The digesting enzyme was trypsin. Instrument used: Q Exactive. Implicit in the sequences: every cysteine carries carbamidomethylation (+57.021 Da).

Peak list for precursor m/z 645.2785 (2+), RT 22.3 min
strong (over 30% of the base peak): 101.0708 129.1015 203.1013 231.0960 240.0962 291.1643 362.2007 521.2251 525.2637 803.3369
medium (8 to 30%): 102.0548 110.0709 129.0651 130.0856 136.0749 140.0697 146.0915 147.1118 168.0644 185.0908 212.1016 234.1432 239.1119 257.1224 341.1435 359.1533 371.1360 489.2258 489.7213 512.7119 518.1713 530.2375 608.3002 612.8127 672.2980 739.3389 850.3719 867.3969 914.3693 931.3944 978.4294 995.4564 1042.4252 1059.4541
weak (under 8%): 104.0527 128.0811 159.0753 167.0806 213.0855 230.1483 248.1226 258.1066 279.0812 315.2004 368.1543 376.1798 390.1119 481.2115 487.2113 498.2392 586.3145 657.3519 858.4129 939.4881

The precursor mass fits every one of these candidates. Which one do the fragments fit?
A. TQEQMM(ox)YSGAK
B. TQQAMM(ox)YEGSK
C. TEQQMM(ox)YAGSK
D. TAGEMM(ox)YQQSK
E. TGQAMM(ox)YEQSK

(C)
Matched b and y ions per candidate: 8 for A, 3 for B, 12 for C, 5 for D and 4 for E.

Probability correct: 0.98
Ions assigned:
| m/z | ion |
|---|---|
| 147.11 | y1 +K |
| 234.14 | y2 +S |
| 291.16 | y3 +G |
| 362.20 | y4 +A |
| 525.26 | y5 +Y |
| 672.30 | y6 +M(ox) |
| 803.34 | y7 +M |
| 931.39 | y8 +Q |
| 1059.45 | y9 +Q |
| 231.10 | b2 +TE |
| 359.15 | b3 +Q |
| 487.21 | b4 +Q |
| 129.10 | y1-H2O |
| 130.09 | y1-NH3 |
| 608.30 | y6-CH4SO |
| 739.34 | y7-CH4SO |
| 867.40 | y8-CH4SO |
| 914.37 | y8-NH3 |
| 995.46 | y9-CH4SO |
| 1042.43 | y9-NH3 |
| 521.23 | y9-H2O^2+ |
| 213.09 | b2-H2O |
| 341.14 | b3-H2O |
| 203.10 | a2 |
| 129.07 | int. AG |
| 240.10 | int. EQ-H2O |
| 257.12 | int. QQ |
| 258.11 | int. EQ |
| 279.08 | int. MM(ox) |
| 101.07 | imm(Q) |
| 102.05 | imm(E) |
| 104.05 | imm(M) |
| 136.07 | imm(Y) |